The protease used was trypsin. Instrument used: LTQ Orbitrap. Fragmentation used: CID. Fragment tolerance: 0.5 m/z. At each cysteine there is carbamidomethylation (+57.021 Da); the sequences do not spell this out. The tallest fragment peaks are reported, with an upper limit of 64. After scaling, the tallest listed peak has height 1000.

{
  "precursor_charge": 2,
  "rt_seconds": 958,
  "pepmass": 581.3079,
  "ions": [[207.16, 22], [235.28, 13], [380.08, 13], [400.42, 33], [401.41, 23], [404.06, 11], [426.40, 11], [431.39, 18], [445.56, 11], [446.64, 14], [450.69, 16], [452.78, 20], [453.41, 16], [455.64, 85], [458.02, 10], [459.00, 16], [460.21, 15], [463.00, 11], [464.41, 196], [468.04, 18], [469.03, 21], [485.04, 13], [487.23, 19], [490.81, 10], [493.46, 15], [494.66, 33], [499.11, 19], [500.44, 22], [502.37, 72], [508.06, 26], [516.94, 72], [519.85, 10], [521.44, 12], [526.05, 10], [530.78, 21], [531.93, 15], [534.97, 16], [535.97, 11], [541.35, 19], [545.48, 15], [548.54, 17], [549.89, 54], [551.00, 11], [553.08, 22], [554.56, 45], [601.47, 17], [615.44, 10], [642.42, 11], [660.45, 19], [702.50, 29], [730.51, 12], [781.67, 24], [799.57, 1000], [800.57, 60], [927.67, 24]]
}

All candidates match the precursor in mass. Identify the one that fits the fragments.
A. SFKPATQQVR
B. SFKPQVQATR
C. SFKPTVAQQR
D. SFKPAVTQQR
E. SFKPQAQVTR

SFKPTVAQQR, choice C.

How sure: very high
Identified fragments: 799.57 (y7); 464.41 (y8^2); 455.64 (y8-H2O^2); 502.37 (y4); 800.57 (y7 M+1); 400.42 (y7^2); 702.50 (y6); 927.67 (y8); 781.67 (y7-H2O); 207.16 (a2)